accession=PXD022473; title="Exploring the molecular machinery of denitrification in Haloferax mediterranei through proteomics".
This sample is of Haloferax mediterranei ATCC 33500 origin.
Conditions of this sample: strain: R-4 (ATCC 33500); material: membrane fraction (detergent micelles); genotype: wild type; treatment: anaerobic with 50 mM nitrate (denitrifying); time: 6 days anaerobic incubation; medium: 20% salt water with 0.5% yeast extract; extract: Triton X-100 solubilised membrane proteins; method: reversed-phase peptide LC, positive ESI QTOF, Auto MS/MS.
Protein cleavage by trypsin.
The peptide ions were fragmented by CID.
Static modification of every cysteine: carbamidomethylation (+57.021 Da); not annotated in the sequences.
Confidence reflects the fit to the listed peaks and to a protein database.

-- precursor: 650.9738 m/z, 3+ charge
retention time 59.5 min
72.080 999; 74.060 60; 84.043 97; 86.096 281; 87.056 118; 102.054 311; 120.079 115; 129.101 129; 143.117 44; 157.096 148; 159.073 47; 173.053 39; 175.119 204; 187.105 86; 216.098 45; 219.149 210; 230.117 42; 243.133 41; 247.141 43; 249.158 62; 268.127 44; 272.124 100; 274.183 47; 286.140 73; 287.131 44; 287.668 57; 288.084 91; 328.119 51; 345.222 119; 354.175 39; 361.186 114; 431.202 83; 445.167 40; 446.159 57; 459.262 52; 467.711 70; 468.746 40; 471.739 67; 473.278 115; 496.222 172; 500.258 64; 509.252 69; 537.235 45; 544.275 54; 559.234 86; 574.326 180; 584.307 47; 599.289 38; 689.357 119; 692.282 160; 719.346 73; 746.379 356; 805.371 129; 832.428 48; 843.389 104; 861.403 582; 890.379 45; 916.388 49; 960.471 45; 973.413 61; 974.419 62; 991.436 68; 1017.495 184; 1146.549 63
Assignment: VFNTDDLEGVDGDTQAVR [firm]
Modifications: none
Monoisotopic mass: 1949.8967 Da
Mass error: +1.5 ppm
Protein: Large ribosomal subunit protein eL32 (rpl32, I3R7P2)
Observed mass: 1949.900 Da
Residues whose order the peaks leave open: V1-F2, T4-D6
Labelled peaks: 72.080 is imm. V, 74.060 is imm. T, 84.043 is imm. E-H2O, 86.096 is imm. L/I, 87.056 is imm. N, 102.054 is imm. E, 120.079 is imm. F, 129.101 is internal GV-CO, 157.096 is internal GV, 173.053 is internal DG, 175.119 is y1, 216.098 is internal NT, 219.149 is a2, 243.133 is internal LE, 247.141 is b2, 268.127 is internal EGV-H2O, 272.124 is internal GVD, 274.183 is y2, 286.140 is internal EGV, 287.668 is y5++, 288.084 is internal DGD, 345.222 is y3, 361.186 is b3, 431.202 is y8++, 471.739 is y9-H2O++, 473.278 is y4, 509.252 is y10++, 574.326 is y5, 689.357 is y6, 692.282 is b6, 746.379 is y7, 805.371 is b7, 843.389 is y8-H2O, 861.403 is y8, 916.388 is b8-H2O, 960.471 is y9, 973.413 is b9-H2O, 974.419 is b9-NH3, 991.436 is b9, 1017.495 is y10, 1146.549 is y11